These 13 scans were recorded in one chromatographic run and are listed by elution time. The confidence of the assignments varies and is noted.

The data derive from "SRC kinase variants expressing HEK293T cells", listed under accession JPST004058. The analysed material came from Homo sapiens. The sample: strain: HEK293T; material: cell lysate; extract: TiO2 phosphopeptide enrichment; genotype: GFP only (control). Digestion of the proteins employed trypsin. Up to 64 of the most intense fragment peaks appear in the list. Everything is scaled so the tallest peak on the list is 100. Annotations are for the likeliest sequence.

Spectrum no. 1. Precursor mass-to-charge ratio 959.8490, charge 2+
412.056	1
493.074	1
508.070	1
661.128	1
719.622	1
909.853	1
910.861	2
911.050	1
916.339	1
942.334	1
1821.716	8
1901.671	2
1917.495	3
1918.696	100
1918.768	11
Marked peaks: y_7-NH3 at 916.339 | prec-H3PO4^2 at 910.861 | prec at 1918.696
Call: GSS[Phospho]DGRGSDSES[Phospho]DLPHR
Confidence: very weak, 10%
Alternative assignments: GS[Phospho]SDGRGSDSES[Phospho]DLPHR (very weak, 10%); GSSDGRGS[Phospho]DSES[Phospho]DLPHR (very weak, 5%); GSS[Phospho]DGRGSDS[Phospho]ESDLPHR (very weak, 5%)
Neutral mass: 1917.683 Da

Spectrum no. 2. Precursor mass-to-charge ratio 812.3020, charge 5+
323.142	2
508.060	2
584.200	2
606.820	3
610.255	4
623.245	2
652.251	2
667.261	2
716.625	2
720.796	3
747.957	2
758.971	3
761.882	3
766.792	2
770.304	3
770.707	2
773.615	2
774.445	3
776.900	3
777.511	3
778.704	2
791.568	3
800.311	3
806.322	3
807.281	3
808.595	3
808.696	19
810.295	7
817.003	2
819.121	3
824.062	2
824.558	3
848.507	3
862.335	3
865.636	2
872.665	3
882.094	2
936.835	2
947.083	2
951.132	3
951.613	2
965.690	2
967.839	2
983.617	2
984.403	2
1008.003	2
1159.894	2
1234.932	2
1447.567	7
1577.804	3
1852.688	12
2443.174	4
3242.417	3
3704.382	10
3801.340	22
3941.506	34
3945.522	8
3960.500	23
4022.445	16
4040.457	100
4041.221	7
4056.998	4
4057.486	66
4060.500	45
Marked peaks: y_5^2 at 323.142 | y_8 +HSD at 984.403 | y_11^2 +DSF at 667.261 | y_12 +N at 1447.567 | y_31 at 3801.340 | b_19-NH3^2 at 1159.894 | prec-H2O^5 at 808.696 | prec at 4057.486
Call: QKPES[Phospho]DDDS[Phospho]DRENKGEDTEM[Oxidation]QNDSFHSDSHMDR
Confidence: very weak, 25%
Alternative assignments: QKPES[Phospho]DDDSDRENKGEDT[Phospho]EM[Oxidation]QNDSFHSDSHMDR (very weak, 25%); QKPESDDDS[Phospho]DRENKGEDT[Phospho]EM[Oxidation]QNDSFHSDSHMDR (very weak, 5%)
Neutral mass: 4056.474 Da

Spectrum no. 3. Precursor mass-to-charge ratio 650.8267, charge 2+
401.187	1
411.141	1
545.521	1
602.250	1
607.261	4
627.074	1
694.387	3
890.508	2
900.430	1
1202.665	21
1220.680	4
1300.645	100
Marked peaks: y_6 at 694.387 | y_8 +PV at 890.508 | b_3 +RSS[Phospho] at 411.141 | b_5 +PV at 607.261 | b_7^2 +PP at 401.187 | b_8 +V at 900.430 | prec at 1300.645
Call: RSS[Phospho]PVPPVPER
Confidence: moderate, 65%
Alternative assignments: RS[Phospho]SPVPPVPER (very weak, 25%)
Protein: Protein FAM83H (FAM83H, Q6ZRV2)
Neutral mass: 1299.639 Da

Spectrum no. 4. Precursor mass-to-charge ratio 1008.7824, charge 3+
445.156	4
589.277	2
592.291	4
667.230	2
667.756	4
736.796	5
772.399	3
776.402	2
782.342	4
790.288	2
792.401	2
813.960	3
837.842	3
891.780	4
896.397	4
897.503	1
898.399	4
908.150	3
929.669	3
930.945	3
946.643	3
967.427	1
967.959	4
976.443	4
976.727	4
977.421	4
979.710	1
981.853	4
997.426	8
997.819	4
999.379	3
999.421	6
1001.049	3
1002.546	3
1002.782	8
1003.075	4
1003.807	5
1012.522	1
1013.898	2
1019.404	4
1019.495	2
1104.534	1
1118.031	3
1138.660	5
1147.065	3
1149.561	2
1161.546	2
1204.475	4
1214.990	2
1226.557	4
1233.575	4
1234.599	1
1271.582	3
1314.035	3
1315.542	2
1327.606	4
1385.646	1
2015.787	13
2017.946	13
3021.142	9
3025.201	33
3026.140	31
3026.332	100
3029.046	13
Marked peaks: y_11 at 1233.575 | y_20^2 at 1118.031 | y_21^2 +S at 1161.546 | b_7 at 790.288 | b_12 at 1315.542 | b_16^2 at 896.397 | y_7-H2O at 772.399 | b_15-H2O^2 at 837.842 | prec-H2O^3 at 1002.782
Call: EQDNSESPNGRTS[Phospho]PLVSQNNEQGSTLR
Confidence: weak, 45%
Alternative assignments: EQDNSESPNGRTSPLVSQNNEQGS[Phospho]TLR (very weak, 5%)
Neutral mass: 3023.325 Da

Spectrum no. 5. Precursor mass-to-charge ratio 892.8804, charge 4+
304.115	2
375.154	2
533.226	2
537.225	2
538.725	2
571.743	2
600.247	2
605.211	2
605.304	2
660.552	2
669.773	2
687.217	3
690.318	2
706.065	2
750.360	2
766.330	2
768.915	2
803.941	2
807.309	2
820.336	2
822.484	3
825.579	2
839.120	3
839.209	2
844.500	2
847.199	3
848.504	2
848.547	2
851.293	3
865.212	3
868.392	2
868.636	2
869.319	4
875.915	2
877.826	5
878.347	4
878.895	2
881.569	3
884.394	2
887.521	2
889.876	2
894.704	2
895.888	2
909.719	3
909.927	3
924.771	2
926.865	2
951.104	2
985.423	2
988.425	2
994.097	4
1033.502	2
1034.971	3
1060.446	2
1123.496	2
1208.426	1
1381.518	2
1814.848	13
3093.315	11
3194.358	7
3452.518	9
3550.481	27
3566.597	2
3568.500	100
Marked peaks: y_16 at 1814.848 | y_20^2 at 1123.496 | y_29 at 3093.315 | y_30 +T at 3194.358 | b_3 +SDT at 304.115 | b_4 +A at 375.154 | b_6 +TG at 533.226 | b_13^2 at 571.743 | b_18^2 at 877.826 | b_18-NH3^2 at 869.319 | prec-H3PO4^4 at 868.392 | prec at 3568.500 | prec-H3PO4^4+i at 868.636
Call: SDTATGGESAGHAT[Phospho]SSQEPSGC[Carbamidomethyl]SDQRPAEDLNIR
Confidence: very weak, 25%
Alternative assignments: SDTATGGESAGHATSS[Phospho]QEPSGC[Carbamidomethyl]SDQRPAEDLNIR (very weak, 15%); SDTATGGESAGHATS[Phospho]SQEPSGC[Carbamidomethyl]SDQRPAEDLNIR (very weak, 10%); SDTATGGES[Phospho]AGHATSSQEPSGC[Carbamidomethyl]SDQRPAEDLNIR (very weak, 5%)
Neutral mass: 3567.492 Da

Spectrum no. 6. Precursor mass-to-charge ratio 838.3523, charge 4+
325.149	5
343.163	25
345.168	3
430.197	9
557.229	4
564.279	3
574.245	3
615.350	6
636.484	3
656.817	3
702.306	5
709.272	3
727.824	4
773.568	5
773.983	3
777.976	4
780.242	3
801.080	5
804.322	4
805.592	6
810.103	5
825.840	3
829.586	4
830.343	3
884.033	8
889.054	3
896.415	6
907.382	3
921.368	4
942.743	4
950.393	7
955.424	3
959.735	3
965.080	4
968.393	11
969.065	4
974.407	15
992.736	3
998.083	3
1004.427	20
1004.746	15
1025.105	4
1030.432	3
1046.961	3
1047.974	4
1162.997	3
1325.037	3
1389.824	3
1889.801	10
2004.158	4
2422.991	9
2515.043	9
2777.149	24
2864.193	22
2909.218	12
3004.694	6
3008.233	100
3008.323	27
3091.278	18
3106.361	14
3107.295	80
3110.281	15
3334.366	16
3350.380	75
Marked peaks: y_6 at 615.350 | y_16 at 1889.801 | y_19^3 +EWD at 773.983 | y_22^2 +NNT at 1325.037 | y_23^3 +A at 907.382 | y_24 +G at 2777.149 | y_25 +S at 2864.193 | y_26^3 +G at 974.407 | y_27 +S at 3008.233 | y_28 +V at 3107.295 | b_3 +DQV at 343.163 | b_4 +S at 430.197 | b_6 +GS at 574.245 | b_8 +GA at 702.306 | y_16-H3PO4^2 at 896.415 | y_18-H3PO4^2 at 1046.961 | b_3-H2O at 325.149 | b_6-NH3 at 557.229 | prec at 3350.380
Call: DQVSGSGANNTEWDT[Phospho]GYDSDERRDAPSVNK
Confidence: very weak, 35%
Alternative assignments: DQVSGSGANNTEWDTGYDS[Phospho]DERRDAPSVNK (very weak, 30%); DQVSGSGANNTEWDTGY[Phospho]DSDERRDAPSVNK (very weak, 20%)
Protein: Fibroblast growth factor receptor substrate 2 (FRS2, Q8WU20)
Neutral mass: 3349.380 Da

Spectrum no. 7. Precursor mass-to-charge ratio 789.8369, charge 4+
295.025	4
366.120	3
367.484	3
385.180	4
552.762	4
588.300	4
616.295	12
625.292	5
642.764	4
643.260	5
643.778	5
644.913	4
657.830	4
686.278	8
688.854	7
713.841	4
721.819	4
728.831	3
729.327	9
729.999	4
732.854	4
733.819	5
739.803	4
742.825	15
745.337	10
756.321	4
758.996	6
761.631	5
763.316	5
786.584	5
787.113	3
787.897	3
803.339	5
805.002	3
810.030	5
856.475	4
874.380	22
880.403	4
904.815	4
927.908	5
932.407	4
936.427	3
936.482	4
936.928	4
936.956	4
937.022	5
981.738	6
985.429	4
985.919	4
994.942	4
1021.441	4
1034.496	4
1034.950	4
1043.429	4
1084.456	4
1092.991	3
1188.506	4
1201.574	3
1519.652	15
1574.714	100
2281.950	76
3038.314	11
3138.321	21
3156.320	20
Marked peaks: y_15 at 1574.714 | y_17^2 +S[Phospho]L at 927.908 | b_6 at 616.295 | b_7 +E at 745.337 | b_8 +E at 874.380 | y_18-H3PO4^2 at 936.427 | y_20-H2O^2 at 1084.456 | y_21-H3PO4^2 at 1092.991 | b_12-H2O^2 at 642.764 | b_12-NH3^2 at 643.260 | b_13-H3PO4^2 at 686.278 | b_14-H3PO4^2 at 742.825 | a_6 at 588.300 | prec at 3156.320 | y_18-H3PO4^2+i at 936.928
Call: SKEGDVEEPTDDS[Phospho]LPTTGDAGGREPMEEK
Confidence: moderate, 80%
Alternative assignments: SKEGDVEEPT[Phospho]DDSLPTTGDAGGREPMEEK (very weak, 5%)
Protein: General transcription factor 3C polypeptide 4 (GTF3C4, Q9UKN8)
Neutral mass: 3155.318 Da

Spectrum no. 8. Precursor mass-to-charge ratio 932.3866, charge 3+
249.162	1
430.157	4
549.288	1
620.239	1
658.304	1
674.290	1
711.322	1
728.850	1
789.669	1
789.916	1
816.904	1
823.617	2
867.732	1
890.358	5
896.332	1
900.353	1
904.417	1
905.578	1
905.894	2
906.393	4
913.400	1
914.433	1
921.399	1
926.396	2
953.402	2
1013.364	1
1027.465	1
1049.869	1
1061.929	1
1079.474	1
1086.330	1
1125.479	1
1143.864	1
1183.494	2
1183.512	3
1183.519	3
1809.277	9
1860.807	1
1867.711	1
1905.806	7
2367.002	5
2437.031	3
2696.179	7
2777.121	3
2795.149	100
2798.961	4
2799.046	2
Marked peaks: y_5 at 549.288 | y_17 at 1905.806 | y_17^2 at 953.402 | y_21^2 at 1183.494 | y_22 +A at 2437.031 | b_5 at 430.157 | b_9 at 890.358 | y_17-H3PO4^2 at 904.417 | prec-H2O^3 at 926.396 | prec at 2795.149
Call: GEGDAPFSEPGTTSTQRPS[Phospho]S[Phospho]PETATK
Confidence: very weak, 15%
Alternative assignments: GEGDAPFSEPGTTS[Phospho]TQRPSS[Phospho]PETATK (very weak, 10%); GEGDAPFSEPGT[Phospho]TSTQRPSS[Phospho]PETATK (very weak, 5%); GEGDAPFSEPGTT[Phospho]STQRPSS[Phospho]PETATK (very weak, 5%)
Neutral mass: 2794.138 Da

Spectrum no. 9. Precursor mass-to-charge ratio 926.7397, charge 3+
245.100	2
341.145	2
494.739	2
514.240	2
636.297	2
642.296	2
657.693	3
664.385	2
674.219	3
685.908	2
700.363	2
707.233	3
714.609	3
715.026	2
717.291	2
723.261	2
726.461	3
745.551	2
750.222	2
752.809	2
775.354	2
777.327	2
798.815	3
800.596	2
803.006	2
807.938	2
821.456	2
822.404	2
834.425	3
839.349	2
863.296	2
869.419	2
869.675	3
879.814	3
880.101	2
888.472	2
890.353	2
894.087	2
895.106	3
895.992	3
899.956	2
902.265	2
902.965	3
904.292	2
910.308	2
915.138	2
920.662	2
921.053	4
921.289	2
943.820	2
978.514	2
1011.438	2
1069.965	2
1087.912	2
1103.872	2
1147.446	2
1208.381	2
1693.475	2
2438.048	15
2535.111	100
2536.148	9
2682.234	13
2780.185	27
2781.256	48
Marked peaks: y_7 at 821.456 | y_8^2 +S[Phospho] at 494.739 | y_18^2 at 1011.438 | y_22 at 2438.048 | y_23 +P at 2535.111 | b_3 +DQP at 341.145 | b_6 +PFG at 642.296 | prec-H3PO4^3 at 894.087 | prec-NH3^3 at 921.053
Call: DQPPFGDSDDSVEADKSS[Phospho]PGIHLER
Confidence: moderate, 65%
Alternative assignments: DQPPFGDSDDSVEADKS[Phospho]SPGIHLER (very weak, 10%); DQPPFGDS[Phospho]DDSVEADKSSPGIHLER (very weak, 10%)
Protein: Mediator of DNA damage checkpoint protein 1 (MDC1, Q14676)
Neutral mass: 2777.197 Da

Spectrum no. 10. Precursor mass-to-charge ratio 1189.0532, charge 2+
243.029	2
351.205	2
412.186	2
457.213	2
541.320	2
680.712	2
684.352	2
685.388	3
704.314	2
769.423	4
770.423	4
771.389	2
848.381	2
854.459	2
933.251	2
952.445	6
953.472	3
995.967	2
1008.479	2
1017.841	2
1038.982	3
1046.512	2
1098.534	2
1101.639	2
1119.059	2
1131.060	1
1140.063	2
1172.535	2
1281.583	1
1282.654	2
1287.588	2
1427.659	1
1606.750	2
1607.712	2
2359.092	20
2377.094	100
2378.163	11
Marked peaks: y_7 at 769.423 | y_17^2 at 952.445 | y_18^2 +S at 995.967 | b_7 at 684.352 | b_8 +S at 771.389 | b_11 +PTE at 1098.534 | b_14 +NNT at 1427.659 | prec-H3PO4^2 at 1140.063 | prec at 2377.094
Call: DVATSPISPTENNTT[Phospho]PPDALTR
Confidence: moderate, 80%
Alternative assignments: DVATSPISPTENNT[Phospho]TPPDALTR (very weak, 5%)
Protein: Serine/threonine-protein kinase PAK 1 (PAK1, Q13153)
Neutral mass: 2376.092 Da

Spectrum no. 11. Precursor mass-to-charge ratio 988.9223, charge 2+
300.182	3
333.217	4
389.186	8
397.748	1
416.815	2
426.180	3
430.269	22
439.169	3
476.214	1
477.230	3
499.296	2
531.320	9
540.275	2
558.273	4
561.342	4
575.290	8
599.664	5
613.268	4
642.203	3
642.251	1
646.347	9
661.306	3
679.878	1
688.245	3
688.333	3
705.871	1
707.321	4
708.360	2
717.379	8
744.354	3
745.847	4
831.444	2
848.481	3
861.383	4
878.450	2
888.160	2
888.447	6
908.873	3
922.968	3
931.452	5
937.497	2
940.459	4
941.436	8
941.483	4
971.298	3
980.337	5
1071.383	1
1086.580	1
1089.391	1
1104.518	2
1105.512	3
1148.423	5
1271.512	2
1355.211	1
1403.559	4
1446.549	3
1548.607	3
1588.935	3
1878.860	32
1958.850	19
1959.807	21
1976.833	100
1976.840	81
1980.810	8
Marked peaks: y_3 +VSK at 333.217 | y_4 +P at 430.269 | y_5 +T at 531.320 | y_6 +D at 646.347 | y_7 +A at 717.379 | y_9 +GN at 888.447 | y_11 +SE at 1104.518 | y_12 +S[Phospho] at 1271.512 | b_4 at 389.186 | b_5 +S at 476.214 | b_6 +V at 575.290 | b_10 at 1089.391 | b_14 at 1446.549 | y_15-H3PO4^2 at 745.847 | b_7-H2O at 688.333 | b_10-H2O at 1071.383 | prec at 1976.840
Call: GSMISVMS[Phospho]SEGNADTPVSK
Confidence: strong, 90%
Alternative assignments: GSMISVMSS[Phospho]EGNADTPVSK (very weak, 5%)
Protein: Neurofibromin (NF1, P21359)
Neutral mass: 1975.830 Da

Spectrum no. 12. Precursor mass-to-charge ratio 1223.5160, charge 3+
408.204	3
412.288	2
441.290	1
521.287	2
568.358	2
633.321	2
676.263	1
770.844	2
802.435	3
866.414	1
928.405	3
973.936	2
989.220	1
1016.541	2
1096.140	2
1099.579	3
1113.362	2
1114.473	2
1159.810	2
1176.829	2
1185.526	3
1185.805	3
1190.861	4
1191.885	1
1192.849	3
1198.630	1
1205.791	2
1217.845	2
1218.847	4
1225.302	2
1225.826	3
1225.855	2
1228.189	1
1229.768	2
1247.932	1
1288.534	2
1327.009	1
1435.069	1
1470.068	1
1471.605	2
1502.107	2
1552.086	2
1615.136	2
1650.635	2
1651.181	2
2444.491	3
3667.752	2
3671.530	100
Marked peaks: y_6 at 633.321 | y_21^2 at 1114.473 | y_24^2 +T[Phospho]DE at 1327.009 | y_29^2 at 1615.136 | y_30^2 +A at 1650.635 | b_8 at 802.435 | b_10 +DV at 1016.541 | y_28-H3PO4^2 at 1502.107 | b_11-H3PO4 at 1099.579 | prec-H3PO4^3 at 1190.861 | prec-NH3^3 at 1217.845
Call: AALLAQYADVT[Phospho]DEEDEADEKDDSGATTMNIGSDK
Confidence: very weak, 20%
Alternative assignments: AALLAQYADVTDEEDEADEKDDS[Phospho]GATTMNIGSDK (very weak, 15%); AALLAQYADVTDEEDEADEKDDSGAT[Phospho]TMNIGSDK (very weak, 10%); AALLAQYADVTDEEDEADEKDDSGATT[Phospho]MNIGSDK (very weak, 10%)
Neutral mass: 3667.526 Da

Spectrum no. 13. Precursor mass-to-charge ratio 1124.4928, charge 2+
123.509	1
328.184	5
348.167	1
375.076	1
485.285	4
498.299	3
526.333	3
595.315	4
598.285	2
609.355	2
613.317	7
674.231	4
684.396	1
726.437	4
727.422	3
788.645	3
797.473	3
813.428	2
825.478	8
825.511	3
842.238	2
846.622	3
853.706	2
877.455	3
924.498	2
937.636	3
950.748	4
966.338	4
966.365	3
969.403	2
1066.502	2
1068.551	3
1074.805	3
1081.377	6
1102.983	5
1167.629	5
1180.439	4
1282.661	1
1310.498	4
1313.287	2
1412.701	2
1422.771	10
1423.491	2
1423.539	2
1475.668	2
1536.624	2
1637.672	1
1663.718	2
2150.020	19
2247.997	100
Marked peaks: y_6 at 674.231 | y_8 +EY at 966.338 | y_9 +D at 1081.377 | y_10 +V at 1180.439 | y_12 +NE at 1423.539 | y_13 +L at 1536.624 | b_5 at 498.299 | b_6 +D at 613.317 | b_8 +VL at 825.478 | b_10 +NE at 1068.551 | b_11 +V at 1167.629 | b_12 +D at 1282.661 | b_6-H2O at 595.315 | prec at 2247.997
Call: VADVLDVLNEVDEYSGSS[Phospho]EK
Confidence: very weak, 30%
Alternative assignments: VADVLDVLNEVDEYSGS[Phospho]SEK (very weak, 25%); VADVLDVLNEVDEYS[Phospho]GSSEK (very weak, 20%); VADVLDVLNEVDEY[Phospho]SGSSEK (very weak, 10%)
Protein: Breast cancer type 1 susceptibility protein (BRCA1, P38398)
Neutral mass: 2246.971 Da